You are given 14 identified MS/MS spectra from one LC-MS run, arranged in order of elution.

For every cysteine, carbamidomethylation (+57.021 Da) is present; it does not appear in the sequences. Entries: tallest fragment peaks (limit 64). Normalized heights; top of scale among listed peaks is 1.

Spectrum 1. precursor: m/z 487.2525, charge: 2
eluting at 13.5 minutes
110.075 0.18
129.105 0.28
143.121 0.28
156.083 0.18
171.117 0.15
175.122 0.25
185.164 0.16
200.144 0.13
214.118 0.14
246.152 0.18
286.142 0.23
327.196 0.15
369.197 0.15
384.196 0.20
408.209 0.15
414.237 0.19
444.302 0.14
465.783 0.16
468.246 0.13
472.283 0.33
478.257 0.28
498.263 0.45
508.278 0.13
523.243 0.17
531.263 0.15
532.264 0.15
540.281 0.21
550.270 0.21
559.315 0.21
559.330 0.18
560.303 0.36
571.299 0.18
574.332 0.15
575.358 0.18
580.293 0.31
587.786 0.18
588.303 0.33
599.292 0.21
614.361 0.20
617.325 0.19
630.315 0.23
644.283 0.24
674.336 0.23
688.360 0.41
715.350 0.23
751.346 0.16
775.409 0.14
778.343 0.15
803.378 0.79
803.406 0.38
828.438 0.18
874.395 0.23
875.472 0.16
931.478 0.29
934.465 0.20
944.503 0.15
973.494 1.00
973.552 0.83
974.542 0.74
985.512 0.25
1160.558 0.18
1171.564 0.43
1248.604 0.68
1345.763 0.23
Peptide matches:
1) GIDEALEAR, 90%
Precursor neutral mass: 972.490 Da
Peak assignments: y7 803.378, y6 688.360, y1 175.122, b3 286.142, y5 559.315, b6 599.292, y2 246.152, a6 571.299

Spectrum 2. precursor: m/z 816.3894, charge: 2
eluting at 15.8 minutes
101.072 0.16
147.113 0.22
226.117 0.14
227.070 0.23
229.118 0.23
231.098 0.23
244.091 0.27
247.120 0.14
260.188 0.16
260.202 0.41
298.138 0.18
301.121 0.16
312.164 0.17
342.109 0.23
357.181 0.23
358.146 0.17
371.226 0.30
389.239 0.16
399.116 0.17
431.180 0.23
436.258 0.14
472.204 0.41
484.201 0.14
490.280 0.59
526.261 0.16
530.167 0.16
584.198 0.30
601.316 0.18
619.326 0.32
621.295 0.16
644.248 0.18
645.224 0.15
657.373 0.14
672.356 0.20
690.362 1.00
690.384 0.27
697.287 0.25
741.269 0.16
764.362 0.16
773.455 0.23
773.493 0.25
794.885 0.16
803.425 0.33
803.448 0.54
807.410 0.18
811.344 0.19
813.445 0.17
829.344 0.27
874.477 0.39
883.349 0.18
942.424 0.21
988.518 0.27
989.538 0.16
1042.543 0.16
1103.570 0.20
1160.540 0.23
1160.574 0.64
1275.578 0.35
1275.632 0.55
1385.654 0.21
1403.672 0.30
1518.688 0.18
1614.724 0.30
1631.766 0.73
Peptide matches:
1) IDQDGDNAIAETELK, 99%
Precursor neutral mass: 1630.764 Da
Peak assignments: y6 690.362, prec 1631.766, y11 1160.574, y4 490.280, y12 1275.632, y7 803.448, y2 260.202, b4 472.204, y8 874.477, y5 619.326, y3-H2O 371.226, y13 1403.672, b8 829.344, int. DQ 244.091, y9 988.518, b2 229.118, int. ET 231.098, b3 357.181, int. AETE 431.180, y1 147.113, b9 942.424, y13-H2O 1385.654, y10 1103.570, y6-H2O 672.356, y5-H2O 601.316, b6 644.248, y14 1518.688, y3 389.239, immonium Q 101.072, b7-NH3 741.269

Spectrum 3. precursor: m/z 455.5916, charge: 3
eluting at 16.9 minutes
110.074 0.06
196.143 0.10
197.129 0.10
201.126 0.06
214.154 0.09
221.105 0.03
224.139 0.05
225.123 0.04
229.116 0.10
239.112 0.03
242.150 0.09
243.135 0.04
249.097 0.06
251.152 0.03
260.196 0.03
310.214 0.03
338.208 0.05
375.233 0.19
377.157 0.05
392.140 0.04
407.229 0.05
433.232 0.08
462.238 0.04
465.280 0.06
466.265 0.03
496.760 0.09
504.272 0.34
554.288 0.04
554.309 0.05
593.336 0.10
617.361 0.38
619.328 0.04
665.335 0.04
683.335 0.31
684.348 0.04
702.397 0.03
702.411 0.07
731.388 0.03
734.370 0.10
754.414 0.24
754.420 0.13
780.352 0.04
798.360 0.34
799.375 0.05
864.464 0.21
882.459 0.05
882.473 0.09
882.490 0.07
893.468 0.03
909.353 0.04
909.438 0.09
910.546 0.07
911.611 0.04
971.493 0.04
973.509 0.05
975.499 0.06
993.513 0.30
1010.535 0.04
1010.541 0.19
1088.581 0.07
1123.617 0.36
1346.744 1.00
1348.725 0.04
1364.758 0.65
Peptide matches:
1) QLLQQHLESLR, 99%
Precursor neutral mass: 1363.753 Da
Peak assignments: prec 1364.758, y5 617.361, y9 1123.617, y4 504.272, y8-NH3 993.513, y7-H2O 864.464, y3 375.233, y6 754.420, b5-H2O 593.336, b2 242.150, a2 214.154, y8-H2O^2 496.760, y7 882.473, y7-NH3^2 433.232, b4-H2O 465.280, b3-NH3 338.208, b8-NH3 973.509, b2-H2O 224.139, b2-NH3 225.123, y8 1010.535, b6-NH3 731.388, b4-NH3 466.265

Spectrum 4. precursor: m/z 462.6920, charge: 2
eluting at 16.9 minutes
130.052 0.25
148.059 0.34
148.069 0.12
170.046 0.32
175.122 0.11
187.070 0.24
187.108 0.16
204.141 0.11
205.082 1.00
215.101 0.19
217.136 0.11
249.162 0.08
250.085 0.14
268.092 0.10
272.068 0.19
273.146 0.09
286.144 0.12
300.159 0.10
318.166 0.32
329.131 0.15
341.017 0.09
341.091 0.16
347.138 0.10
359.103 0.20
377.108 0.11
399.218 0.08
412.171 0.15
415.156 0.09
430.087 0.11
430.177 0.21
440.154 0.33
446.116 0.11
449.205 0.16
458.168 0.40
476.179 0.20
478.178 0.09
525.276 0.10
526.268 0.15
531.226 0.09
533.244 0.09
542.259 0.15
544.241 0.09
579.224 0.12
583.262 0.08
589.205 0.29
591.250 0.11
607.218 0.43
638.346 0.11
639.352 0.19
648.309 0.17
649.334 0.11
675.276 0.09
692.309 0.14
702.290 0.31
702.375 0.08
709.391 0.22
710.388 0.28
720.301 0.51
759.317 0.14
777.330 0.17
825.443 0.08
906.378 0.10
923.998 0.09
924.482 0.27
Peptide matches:
1) ECSVMLGE, 99%
Precursor neutral mass: 923.369 Da
Peak assignments: y2 205.082, b6 720.301, b5 607.218, b4-H2O 458.168, y1 148.059, y3 318.166, b6-H2O 702.290, b5-H2O 589.205, y1-H2O 130.052, y2-H2O 187.070, b4 476.179, b3-H2O 359.103, b2-H2O 272.068, b7 777.330, y4 449.205, int. SV 187.108, a6 692.309, b7-H2O 759.317, a5 579.224, b3 377.108, y3-H2O 300.159, int. CSV 347.138, int. CSVM 478.178

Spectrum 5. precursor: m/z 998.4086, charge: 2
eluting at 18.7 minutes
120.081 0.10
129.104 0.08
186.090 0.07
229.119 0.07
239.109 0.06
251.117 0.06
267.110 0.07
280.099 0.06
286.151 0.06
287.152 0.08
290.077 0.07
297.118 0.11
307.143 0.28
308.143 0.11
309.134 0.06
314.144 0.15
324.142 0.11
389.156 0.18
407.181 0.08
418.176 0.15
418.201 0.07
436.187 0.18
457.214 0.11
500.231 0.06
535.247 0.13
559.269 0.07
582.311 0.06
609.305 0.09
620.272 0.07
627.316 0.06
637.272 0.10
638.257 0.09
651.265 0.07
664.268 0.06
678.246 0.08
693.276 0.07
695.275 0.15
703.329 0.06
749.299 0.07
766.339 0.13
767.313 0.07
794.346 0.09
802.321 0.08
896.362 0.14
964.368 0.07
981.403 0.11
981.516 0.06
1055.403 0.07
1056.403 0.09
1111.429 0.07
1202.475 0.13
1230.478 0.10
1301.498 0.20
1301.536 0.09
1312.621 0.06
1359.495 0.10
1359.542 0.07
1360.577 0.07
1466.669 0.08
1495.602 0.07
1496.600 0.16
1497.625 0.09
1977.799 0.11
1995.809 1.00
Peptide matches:
1) GQQWHEECFVCVECK, 99%
Precursor neutral mass: 1994.803 Da
Peak assignments: prec 1995.809, y2 307.143, y3 436.187, y11 1496.600, b3 314.144, y5 695.275, y3-H2O 418.176, b6 766.339, b9 1202.475, y4 535.247, b3-NH3 297.118, immonium F 120.081, b5 637.272, y9 1230.478, y6 794.346, b10 1301.536, y5-NH3 678.246, y1-H2O 129.104, b10^2 651.265, y10 1359.542, b2 186.090, b6-NH3 749.299, b8 1055.403, b4 500.231, a3 286.151

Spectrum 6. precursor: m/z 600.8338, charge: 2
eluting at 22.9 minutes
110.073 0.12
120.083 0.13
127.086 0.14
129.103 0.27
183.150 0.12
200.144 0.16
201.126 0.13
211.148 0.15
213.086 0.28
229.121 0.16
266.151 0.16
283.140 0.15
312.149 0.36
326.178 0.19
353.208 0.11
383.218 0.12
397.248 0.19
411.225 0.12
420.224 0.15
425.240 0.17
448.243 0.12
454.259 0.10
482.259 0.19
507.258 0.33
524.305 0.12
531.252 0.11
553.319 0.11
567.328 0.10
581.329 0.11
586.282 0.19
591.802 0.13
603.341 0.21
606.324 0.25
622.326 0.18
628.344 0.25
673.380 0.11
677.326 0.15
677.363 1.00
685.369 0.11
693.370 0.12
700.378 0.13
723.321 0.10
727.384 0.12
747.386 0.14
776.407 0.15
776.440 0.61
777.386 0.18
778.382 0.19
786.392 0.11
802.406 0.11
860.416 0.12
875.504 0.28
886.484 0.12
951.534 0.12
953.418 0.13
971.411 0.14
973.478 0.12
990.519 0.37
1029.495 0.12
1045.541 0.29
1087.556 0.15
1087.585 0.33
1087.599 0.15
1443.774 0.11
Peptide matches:
1) LPDVVAVSCIK, 99%
Precursor neutral mass: 1199.653 Da
Peak assignments: y6 677.363, y7 776.440, y9 990.519, y4 507.258, y10 1087.585, y8 875.504, y1-H2O 129.103, y5 606.324, int. PDVVA 482.259, b4 425.240, b2 211.148, y3 420.224, a2 183.150, int. PDVV 411.225, b5 524.305, int. PDVVAV 581.329

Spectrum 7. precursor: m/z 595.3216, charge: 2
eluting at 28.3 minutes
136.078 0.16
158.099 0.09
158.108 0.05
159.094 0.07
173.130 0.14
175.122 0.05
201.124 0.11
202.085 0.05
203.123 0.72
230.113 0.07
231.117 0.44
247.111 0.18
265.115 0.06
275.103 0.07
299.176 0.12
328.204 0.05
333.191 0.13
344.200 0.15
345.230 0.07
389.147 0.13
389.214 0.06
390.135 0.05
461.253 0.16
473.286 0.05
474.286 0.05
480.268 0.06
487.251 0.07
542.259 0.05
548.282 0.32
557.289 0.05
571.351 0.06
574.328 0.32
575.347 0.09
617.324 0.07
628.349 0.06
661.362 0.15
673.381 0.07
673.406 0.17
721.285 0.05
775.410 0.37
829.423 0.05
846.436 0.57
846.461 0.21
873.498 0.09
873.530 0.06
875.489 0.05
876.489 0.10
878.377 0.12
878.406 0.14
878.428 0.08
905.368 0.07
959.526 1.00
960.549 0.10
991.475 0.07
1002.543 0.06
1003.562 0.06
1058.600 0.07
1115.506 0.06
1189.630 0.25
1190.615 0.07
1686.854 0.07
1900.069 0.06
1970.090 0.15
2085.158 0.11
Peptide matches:
1) MVLANISGAWK, 99%
Precursor neutral mass: 1188.629 Da
Peak assignments: y9 959.526, a2 203.123, y8 846.436, b2 231.117, y7 775.410, y5 548.282, prec 1189.630, y4 461.253, b3 344.200, y6 661.362, y2 333.191, int. IS 201.124, immonium W 159.094, y10 1058.600, y9^2 480.268, y8-NH3 829.423

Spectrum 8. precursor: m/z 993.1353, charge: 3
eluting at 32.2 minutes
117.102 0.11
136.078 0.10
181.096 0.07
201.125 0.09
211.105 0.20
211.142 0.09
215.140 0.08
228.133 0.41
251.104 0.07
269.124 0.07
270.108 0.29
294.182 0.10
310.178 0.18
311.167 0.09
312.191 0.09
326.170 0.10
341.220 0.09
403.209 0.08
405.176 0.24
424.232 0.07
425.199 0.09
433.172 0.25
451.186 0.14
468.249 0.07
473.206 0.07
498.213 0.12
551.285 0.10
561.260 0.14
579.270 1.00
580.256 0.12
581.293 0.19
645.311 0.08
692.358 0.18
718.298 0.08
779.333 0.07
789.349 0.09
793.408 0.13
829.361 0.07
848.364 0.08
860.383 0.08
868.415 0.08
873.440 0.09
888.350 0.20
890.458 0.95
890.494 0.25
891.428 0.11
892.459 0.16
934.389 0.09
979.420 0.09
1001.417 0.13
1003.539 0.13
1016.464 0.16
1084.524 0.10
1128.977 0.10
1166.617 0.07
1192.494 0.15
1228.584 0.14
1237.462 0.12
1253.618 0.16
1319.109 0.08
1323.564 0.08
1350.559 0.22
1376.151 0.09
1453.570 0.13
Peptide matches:
1) VQITCEERPDGYEFSYIPTLPGDYK, 99%
Precursor neutral mass: 2976.384 Da
Peak assignments: y5 579.270, y8 890.458, b2 228.133, int. PDG 270.108, int. PDGY 433.172, b2-NH3 211.105, int. PTLPGD 581.293, y6 692.358, y2 310.178, b8 1016.464, y11 1253.618, y5-H2O 561.260, b10 1228.584, y7 793.408, y9 1003.539, immonium Y 136.078, int. IPT-H2O 294.182, y8-NH3 873.440, b3 341.220, y3 425.199, int. IP 211.142, b16-NH3^2 979.420, int. IPT 312.191, b13^2 789.349, b7 860.383, y22^2 1319.109, int. IT 215.140, y10 1166.617, int. SY 251.104

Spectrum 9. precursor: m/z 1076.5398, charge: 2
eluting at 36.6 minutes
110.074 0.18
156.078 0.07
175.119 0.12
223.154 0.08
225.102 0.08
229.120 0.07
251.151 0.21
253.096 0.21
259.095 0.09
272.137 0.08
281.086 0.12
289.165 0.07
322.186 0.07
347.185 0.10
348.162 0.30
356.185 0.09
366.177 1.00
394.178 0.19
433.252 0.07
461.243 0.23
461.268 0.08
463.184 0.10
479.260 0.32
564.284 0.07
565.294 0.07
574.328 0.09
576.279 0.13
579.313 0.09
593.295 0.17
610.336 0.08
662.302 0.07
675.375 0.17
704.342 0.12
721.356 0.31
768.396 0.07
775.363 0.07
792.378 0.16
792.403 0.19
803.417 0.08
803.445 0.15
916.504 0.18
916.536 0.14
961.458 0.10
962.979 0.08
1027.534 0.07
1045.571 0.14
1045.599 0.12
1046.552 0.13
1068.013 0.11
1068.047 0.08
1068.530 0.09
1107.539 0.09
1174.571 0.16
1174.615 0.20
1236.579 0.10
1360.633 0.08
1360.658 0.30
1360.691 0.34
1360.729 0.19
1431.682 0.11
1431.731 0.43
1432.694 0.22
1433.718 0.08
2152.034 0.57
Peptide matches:
1) IDHLNQAWEELQTLTANR, 99%
Precursor neutral mass: 2151.065 Da
Peak assignments: b3 366.177, y12 1431.731, y11 1360.691, b4 479.260, b6 721.356, b3-H2O 348.162, y4 461.243, int. HL 251.151, int. DH 253.096, y10 1174.615, b7 792.403, immonium H 110.074, y6 675.375, b5 593.295, y7 803.445, y8 916.536, y9 1045.571, b5-NH3 576.279, y1 175.119, b6-NH3 704.342, prec-NH3^2 1068.013, b10 1236.579, b8-NH3 961.458, y5 574.328, int. EE 259.095, b9 1107.539, int. HL-CO 223.154, y2-NH3 272.137, y2 289.165, y9-H2O 1027.534, b7-NH3 775.363, b2 229.120

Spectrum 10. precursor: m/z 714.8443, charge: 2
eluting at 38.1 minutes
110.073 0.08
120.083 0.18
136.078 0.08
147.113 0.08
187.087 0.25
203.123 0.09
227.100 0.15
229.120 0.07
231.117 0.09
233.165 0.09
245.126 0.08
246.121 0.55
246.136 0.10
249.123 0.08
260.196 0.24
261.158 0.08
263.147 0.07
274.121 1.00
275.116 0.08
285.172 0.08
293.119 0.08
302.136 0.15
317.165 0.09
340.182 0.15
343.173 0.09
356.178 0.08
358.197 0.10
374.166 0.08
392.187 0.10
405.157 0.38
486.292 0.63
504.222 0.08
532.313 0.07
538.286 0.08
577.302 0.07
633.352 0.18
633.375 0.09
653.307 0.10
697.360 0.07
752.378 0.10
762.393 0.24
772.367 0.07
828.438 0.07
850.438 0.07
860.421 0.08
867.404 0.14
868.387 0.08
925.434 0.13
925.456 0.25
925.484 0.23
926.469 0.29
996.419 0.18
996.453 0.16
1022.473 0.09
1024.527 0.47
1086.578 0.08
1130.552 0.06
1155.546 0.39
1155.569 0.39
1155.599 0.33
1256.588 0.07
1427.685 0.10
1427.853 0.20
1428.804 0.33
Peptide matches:
1) ATFIEDVDDYLK, 90%
Precursor neutral mass: 1427.674 Da
Peak assignments: y2 260.196, immonium F 120.083, y8 996.453, y7 867.404, y5 653.307, y6 752.378, y4 538.286, y1 147.113, immonium Y 136.078, y10 1256.588

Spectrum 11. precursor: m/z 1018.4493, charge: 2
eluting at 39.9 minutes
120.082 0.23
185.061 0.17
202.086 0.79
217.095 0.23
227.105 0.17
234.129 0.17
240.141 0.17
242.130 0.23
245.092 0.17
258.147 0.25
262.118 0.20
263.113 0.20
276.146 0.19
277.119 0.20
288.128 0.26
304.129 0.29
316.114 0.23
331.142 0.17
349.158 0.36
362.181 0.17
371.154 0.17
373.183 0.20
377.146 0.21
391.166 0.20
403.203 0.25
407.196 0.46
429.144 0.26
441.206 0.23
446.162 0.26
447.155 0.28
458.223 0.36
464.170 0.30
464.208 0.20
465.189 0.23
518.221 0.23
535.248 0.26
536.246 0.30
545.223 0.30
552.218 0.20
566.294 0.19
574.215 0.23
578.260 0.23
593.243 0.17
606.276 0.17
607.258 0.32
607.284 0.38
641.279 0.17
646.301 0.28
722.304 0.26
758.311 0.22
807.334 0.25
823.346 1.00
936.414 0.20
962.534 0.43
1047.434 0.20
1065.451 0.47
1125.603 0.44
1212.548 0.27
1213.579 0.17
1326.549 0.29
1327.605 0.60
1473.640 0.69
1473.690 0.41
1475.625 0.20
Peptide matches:
1) SNFDVFNFELTDAEMEK, 99%
Precursor neutral mass: 2034.884 Da
Peak assignments: y7 823.346, b2 202.086, y12 1473.640, y3 407.196, y5 607.284, b3 349.158, b4 464.170, y4 536.246, b4-NH3 447.155, y10 1212.548, b4-H2O 446.162, y6 722.304, y2-H2O 258.147, b7-NH3 807.334, int. DAE 316.114, y4-H2O 518.221, immonium F 120.082, int. NFD 377.146, b3-H2O 331.142

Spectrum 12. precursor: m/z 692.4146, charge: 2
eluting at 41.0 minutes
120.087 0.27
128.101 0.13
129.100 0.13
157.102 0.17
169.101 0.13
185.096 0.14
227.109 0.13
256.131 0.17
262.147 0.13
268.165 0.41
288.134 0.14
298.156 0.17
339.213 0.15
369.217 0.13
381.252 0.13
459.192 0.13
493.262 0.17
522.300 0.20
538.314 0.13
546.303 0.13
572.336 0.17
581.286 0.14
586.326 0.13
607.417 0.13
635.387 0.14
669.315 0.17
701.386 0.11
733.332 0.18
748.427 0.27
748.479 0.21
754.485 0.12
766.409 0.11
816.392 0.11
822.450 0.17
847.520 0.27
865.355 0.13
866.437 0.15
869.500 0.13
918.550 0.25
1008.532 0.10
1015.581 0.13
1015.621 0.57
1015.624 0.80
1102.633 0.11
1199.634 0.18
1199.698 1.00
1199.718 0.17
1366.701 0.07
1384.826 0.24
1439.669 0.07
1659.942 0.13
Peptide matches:
1) ALPSPAVIILFDK, 99%
Precursor neutral mass: 1382.815 Da
Peak assignments: y11 1199.698, y9 1015.621, int. PAV 268.165, y7 847.520, y8 918.550, y4 522.300, int. SPA 256.131, y5 635.387, int. PAVI 381.252, b4 369.217, int. PAVIIL 607.417, y10 1102.633

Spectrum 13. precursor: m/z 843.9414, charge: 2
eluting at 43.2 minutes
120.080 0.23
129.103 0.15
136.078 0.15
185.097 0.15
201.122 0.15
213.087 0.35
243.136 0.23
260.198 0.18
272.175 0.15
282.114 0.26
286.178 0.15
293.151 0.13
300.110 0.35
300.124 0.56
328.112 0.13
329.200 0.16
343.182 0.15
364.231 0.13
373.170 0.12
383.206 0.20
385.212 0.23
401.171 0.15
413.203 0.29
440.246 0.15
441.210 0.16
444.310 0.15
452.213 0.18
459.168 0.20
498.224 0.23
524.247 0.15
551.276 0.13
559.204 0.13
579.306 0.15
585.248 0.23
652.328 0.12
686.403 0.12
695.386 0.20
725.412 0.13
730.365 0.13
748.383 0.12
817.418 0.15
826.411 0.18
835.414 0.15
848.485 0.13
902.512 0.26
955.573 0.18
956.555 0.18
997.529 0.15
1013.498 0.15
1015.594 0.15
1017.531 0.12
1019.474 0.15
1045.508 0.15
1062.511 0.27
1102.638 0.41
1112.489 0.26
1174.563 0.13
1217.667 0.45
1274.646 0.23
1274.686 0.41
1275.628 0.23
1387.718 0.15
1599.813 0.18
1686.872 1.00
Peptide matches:
1) SPDLGDSLDETLALLK, 99%
Precursor neutral mass: 1685.868 Da
Peak assignments: prec 1686.872, b3 300.124, y11 1217.667, y10 1102.638, y12 1274.686, b4 413.203, b11-H2O 1112.489, y8 902.512, b6 585.248, b5-H2O 452.213, y2 260.198, y9 1015.594, int. TLA 286.178, prec-NH3^2 835.414, y1-H2O 129.103, y4 444.310, int. LGDS 373.170

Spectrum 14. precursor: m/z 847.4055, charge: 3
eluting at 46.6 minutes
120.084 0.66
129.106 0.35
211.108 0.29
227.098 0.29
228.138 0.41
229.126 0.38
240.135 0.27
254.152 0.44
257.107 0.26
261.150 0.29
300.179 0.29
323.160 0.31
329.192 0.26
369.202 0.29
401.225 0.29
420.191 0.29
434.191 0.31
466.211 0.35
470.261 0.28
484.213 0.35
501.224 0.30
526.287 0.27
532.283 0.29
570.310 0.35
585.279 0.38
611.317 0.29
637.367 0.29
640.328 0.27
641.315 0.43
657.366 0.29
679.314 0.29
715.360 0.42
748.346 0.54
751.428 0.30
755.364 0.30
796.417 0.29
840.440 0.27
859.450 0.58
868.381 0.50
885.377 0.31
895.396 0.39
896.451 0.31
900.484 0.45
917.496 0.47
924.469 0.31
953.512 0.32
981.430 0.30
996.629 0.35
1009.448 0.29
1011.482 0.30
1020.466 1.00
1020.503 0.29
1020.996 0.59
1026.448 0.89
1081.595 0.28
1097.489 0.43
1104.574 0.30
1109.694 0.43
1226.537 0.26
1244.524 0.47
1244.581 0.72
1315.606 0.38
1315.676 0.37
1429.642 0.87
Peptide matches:
1) LNGTDPESALLNAFAMFDEDNKK, 90%
Precursor neutral mass: 2539.195 Da
Peak assignments: y8 1026.448, y12 1429.642, y10 1244.581, immonium F 120.084, y18^2 iso1 1020.996, y6 748.346, b9-NH3 868.381, y9 1097.489, b2 228.138, y11 1315.606, b5-NH3 484.213, b9 885.377, b5 501.224, y18-H2O^2 1011.482, b2-NH3 211.108, y8-NH3 1009.448, y18^2 1020.503, y10-H2O 1226.537

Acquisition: Species of origin: Taenia hydatigena. Cyst parts ground in liquid nitrogen with protease inhibitors, centrifuged, filtered; SDS-PAGE, gel bands in-gel digested; nanoLC-MS/MS on LTQ Orbitrap Velos, DDA top 8, HCD; Mascot search against Taenia solium database, iBAQ label-free quantification. Digest: trypsin.